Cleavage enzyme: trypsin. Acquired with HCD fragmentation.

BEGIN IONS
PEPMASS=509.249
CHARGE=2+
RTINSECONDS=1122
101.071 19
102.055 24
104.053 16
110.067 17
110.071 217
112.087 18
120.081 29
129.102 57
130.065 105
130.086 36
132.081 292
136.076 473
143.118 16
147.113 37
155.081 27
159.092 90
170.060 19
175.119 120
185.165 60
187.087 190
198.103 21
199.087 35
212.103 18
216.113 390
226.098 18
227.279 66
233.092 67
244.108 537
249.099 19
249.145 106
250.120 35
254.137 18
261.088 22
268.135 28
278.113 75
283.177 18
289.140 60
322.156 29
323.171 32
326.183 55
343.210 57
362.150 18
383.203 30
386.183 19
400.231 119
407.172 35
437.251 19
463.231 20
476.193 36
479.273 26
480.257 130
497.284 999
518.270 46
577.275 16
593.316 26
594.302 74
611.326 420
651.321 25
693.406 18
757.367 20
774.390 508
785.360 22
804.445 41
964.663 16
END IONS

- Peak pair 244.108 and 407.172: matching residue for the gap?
  The step is 163.064; tyrosine (Y) has residue mass 163.063 and matches it.

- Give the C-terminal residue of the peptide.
  R, that is, arginine.

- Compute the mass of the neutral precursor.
  Take the m/z, subtract 1.00728, multiply what remains by 2, and you get 1016.483 Da.

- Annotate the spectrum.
  y1+ 175.12
y3+ 343.21
y4+ 400.23
y5+ 497.28
y5++ 249.15
y6+ 611.33
y7+ 774.39
b2+ 244.11
b3+ 407.17
y3-NH3+ 326.18
y4-NH3+ 383.20
y5-NH3+ 480.26
y6-NH3+ 594.30
y7-NH3+ 757.37
b2-H2O+ 226.10
a2+ 216.11
internal-PG 155.08
internal-NP 212.10
internal-YN-CO 250.12
internal-YN 278.11
internal-PGPA 323.17
Imm-R-NH3 112.09
Imm-Y 136.08
Imm-W 159.09

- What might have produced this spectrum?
  GWYNPGPAR
Conf.: confident
Could also be: none found

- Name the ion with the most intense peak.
  The m/z 497.284 peak is y5+, meaning the last 5 residues (PGPAR), charge 1+.

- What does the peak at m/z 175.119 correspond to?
  Identity of m/z 175.119: y1+ - the last residue (R), charge 1+.